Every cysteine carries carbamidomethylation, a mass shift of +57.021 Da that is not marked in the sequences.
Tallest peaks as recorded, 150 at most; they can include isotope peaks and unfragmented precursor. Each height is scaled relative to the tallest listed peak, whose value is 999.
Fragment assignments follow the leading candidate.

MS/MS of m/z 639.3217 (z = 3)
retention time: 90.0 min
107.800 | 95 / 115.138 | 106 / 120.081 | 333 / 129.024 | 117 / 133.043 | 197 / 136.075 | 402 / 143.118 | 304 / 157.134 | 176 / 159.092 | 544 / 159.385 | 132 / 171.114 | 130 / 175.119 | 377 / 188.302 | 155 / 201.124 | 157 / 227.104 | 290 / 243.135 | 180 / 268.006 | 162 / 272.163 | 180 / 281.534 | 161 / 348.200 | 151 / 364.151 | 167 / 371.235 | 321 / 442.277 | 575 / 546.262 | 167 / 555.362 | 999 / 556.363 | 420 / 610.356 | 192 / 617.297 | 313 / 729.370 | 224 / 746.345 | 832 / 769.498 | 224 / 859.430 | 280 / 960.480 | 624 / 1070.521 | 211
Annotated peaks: y_1 175.12, y_4 546.26, y_5 617.30, y_6 746.35, y_7 859.43, y_8 960.48, b_7 729.37, y_9-H2O 1070.52, int ASL 272.16, W immonium 159.09
Suggested sequence: EAWASLAVQTLEAQNER
ID confidence: fairly confident, 90%
Elemental formula: C82H130N24O29
Calculated mass: 1914.9436 Da
Source protein: SWI2/SNF2 ISWI-like SANT (SANT, S8GK42)
Organism: Toxoplasma gondii
Residues whose order the peaks leave open: E1-A7, V8-Q9, Q14-E16

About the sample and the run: The biological source of the sample is Toxoplasma gondii ME49. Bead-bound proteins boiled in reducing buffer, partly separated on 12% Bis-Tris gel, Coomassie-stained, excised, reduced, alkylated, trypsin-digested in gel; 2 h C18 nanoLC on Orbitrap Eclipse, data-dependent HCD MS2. Sample details: strain: ME49; extract: in-gel tryptic digest. The sample was digested using trypsin. Spectrometer: Orbitrap Eclipse.